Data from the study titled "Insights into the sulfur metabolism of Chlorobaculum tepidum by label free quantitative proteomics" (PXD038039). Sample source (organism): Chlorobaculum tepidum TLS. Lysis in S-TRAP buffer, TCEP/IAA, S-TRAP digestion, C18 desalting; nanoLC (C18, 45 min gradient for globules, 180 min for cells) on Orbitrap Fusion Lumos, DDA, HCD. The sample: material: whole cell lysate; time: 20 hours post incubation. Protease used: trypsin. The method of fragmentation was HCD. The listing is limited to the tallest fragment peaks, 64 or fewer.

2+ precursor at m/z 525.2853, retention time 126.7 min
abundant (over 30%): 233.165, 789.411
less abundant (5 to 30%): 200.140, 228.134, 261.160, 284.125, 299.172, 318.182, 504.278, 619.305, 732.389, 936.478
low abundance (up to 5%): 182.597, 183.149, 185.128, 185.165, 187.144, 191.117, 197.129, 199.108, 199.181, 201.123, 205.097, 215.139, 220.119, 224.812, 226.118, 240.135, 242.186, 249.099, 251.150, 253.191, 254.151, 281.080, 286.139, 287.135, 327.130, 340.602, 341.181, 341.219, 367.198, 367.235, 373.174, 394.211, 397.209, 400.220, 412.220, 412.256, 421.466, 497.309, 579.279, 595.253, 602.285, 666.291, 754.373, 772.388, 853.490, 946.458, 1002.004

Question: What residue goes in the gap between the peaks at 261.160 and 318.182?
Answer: With a residue mass of 57.021, glycine (G) matches the gap of 57.022.

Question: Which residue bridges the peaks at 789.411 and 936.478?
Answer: Peak-to-peak difference 147.067; matches phenylalanine (F), residue mass 147.068.

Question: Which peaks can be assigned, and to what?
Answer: int. SL at 201.123 | int. FG at 205.097 | a2 at 233.165 | b2 at 261.160 | int. GID at 286.139 | y2-NH3 at 287.135 | b3 at 318.182 | int. GIDS at 373.174 | y3-NH3 at 400.220 | y4 at 504.278 | y5-NH3 at 602.285 | y5 at 619.305 | y6 at 732.389 | y7-NH3 at 772.388 | y7 at 789.411 | y8 at 936.478

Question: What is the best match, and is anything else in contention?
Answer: LFGIDSLER
Probability correct: 0.99
Lower-ranked matches: none

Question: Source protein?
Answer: Aminoglycoside phosphotransferase domain-containing protein (CT0831, Q8KE59), residues 374 to 382.

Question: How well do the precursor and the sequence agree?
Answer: Expected m/z 525.2849; deviation +0.7 ppm.

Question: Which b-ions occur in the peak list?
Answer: b2 and b3.